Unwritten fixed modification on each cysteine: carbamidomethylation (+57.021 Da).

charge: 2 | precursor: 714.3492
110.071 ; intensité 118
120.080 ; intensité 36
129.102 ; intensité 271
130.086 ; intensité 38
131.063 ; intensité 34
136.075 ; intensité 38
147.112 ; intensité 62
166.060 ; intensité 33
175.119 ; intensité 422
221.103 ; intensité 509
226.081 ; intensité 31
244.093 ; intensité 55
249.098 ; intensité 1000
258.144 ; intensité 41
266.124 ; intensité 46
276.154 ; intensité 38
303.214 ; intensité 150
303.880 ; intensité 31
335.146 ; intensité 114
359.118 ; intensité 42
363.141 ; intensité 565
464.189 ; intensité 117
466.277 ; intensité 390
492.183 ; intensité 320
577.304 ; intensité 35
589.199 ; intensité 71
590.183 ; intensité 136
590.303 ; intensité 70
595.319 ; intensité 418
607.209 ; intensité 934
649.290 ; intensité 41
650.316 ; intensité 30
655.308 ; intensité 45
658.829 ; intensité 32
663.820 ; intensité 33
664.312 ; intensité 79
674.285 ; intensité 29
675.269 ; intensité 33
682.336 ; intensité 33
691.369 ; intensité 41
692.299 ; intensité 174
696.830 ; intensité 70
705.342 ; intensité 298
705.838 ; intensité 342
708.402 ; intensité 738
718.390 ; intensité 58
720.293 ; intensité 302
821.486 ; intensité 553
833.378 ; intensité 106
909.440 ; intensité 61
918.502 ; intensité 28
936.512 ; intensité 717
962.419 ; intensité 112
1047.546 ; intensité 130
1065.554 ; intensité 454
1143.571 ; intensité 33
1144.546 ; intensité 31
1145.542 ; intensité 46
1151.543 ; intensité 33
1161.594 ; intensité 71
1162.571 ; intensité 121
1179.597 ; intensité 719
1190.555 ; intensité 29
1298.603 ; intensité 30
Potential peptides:
#1 (pyro)-QHNEDILEYKR, 0.99
Molecular formula: C62H94N18O21
Mass error: -0.2 ppm
Intensity explained: 89%
Protein: NADH dehydrogenase [ubiquinone] 1 subunit C1, mitochondrial (NDUFC1, O43677)
Protein positions: 61-71
Taxon: Homo sapiens
Measured neutral mass: 1426.684 Da
Stretches of unproven order: none
Interpreted peaks:
249.098: b2
607.209: b5
708.402: y5
1179.597: y9
936.512: y7
363.141: b3
821.486: y6
221.103: a2
1065.554: y8
175.119: y1
595.319: y4
466.277: y3
705.838: precursor-NH3²⁺
492.183: b4
720.293: b6
705.342: precursor-H2O²⁺
692.299: a6
303.214: y2
590.183: b5-NH3
1047.546: y8-H2O
1162.571: y9-NH3
110.071: imm H
464.189: a4
335.146: a3
962.419: b8
833.378: b7
1161.594: y9-H2O
589.199: b5-H2O
590.303: y9²⁺
244.093: internal NE
359.118: internal NED
691.369: y5-NH3
136.075: imm Y
577.304: y4-H2O
658.829: y10²⁺
226.081: internal NE-H2O
650.316: y10-NH3²⁺
918.502: y7-H2O

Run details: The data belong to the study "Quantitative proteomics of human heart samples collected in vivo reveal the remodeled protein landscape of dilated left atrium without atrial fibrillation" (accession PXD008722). Biological source: Homo sapiens. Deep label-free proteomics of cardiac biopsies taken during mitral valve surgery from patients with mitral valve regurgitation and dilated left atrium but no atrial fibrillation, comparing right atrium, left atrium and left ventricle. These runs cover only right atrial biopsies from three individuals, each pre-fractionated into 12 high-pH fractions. Recorded for this sample: material: right atrium biopsy; clinical group: mitral valve regurgitation; fraction: 4. Protease: trypsin. Recorded with HCD fragmentation (instrument: Q Exactive).